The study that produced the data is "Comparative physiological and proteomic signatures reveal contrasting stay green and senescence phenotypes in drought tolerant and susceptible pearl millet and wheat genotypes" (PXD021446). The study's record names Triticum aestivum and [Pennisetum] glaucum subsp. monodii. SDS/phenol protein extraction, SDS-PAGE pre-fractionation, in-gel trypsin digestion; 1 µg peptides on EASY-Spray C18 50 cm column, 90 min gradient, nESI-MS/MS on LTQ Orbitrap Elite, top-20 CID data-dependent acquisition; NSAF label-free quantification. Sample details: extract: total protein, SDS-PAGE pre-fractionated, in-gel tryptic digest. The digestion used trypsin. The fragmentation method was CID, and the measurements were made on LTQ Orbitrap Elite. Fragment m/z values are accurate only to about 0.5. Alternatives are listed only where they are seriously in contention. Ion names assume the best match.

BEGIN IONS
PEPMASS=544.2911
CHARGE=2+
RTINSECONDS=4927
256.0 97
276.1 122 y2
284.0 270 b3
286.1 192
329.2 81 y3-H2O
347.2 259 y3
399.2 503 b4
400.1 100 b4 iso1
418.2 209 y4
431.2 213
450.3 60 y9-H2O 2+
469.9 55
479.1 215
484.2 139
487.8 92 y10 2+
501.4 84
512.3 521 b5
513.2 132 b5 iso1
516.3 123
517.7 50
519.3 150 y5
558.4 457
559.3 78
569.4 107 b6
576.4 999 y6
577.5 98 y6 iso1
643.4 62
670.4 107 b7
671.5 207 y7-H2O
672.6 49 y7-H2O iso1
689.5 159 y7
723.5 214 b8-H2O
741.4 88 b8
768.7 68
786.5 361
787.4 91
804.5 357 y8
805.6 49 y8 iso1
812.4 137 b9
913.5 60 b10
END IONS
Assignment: [Acetyl]-AGLDLGTAATR
Match probability: 99%
PTMs: acetylation on the N-terminus; Calculated mass: 1086.5669 Da; Precursor mass error: +0.7 ppm; Intensity explained: 69%; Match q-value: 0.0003; Observed mass: 1086.568 Da